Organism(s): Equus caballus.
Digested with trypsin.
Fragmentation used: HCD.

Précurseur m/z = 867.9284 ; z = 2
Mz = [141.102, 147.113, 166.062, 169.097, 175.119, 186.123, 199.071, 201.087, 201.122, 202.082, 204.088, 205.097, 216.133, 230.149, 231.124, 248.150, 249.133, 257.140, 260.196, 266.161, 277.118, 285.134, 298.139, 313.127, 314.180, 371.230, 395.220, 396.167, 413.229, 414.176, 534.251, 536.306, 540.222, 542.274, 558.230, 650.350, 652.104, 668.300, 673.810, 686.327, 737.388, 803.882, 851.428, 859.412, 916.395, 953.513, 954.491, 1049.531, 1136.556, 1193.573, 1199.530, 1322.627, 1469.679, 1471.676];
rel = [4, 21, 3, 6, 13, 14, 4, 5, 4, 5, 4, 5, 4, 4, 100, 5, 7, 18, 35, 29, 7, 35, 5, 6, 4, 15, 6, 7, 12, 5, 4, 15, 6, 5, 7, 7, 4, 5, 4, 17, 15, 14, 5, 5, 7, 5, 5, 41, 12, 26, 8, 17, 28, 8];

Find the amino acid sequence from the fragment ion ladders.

The precursor sits at m/z 867.9284 with charge 2+, so the neutral mass is 1733.842 Da.

y ions read from the C-terminal end; the starting point is water plus a proton (19.018):
y1 147.113: +128.095 = K
y2 260.196: +113.083 = L/I
y4 536.306: +276.110 = maybe E + F; order not shown
y5 650.350: +114.044 = N
y6 737.388: +87.038 = S
y7 851.428: +114.040 = N
y9 1049.531: +198.103 = maybe P + T; order not shown
y10 1136.556: +87.025 = S
y11 1193.573: +57.017 = G
y12 1322.627: +129.054 = E
y13 1469.679: +147.052 = F
Remainder from the last y ion to MH+: 265.17 = maybe H + K; order not shown

In the b series, reading runs from the N-terminus and begins at a proton (1.007):
b2 266.161: +265.154 = maybe H + K; order not shown
b3 413.229: +147.068 = F
b4 542.274: +129.045 = E
b6 686.327: +144.053 = maybe G + S; order not shown
b 1199.530: +513.203 = an unresolved gap

What the steps support is (265.154 Da)FEGS(198.103 Da)NSN(276.110 Da)LK; they leave the rest open. Leu and Ile weigh the same, so both are written L.

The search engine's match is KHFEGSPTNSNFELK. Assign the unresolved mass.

265.154: KH, 265.154 by calculation
198.103: PT, 198.100 by calculation
276.110: FE, 276.111 by calculation
Whole peptide: calculated 1733.837 Da, measured 1733.842.

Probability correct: 0.99
Interpreted peaks: 1049.531 y9, 285.134 int. HF, 260.196 y2, 266.161 b2, 1469.679 y13, 1193.573 y11, 147.113 y1, 257.140 int. HF-CO, 686.327 b6, 1322.627 y12, 536.306 y4, 737.388 y6, 371.230 y3-H2O, 803.882 y14²⁺, 1136.556 y10, 413.229 b3, 1199.530 b11, 396.167 int. HFE-H2O, 249.133 b2-NH3, 277.118 int. FE, 650.350 y5, 395.220 b3-H2O, 414.176 int. HFE, 248.150 b2-H2O, 202.082 int. NS, 851.428 y7, 859.412 p-NH3²⁺, 542.274 b4, 673.810 b12²⁺, 534.251 b10-H2O²⁺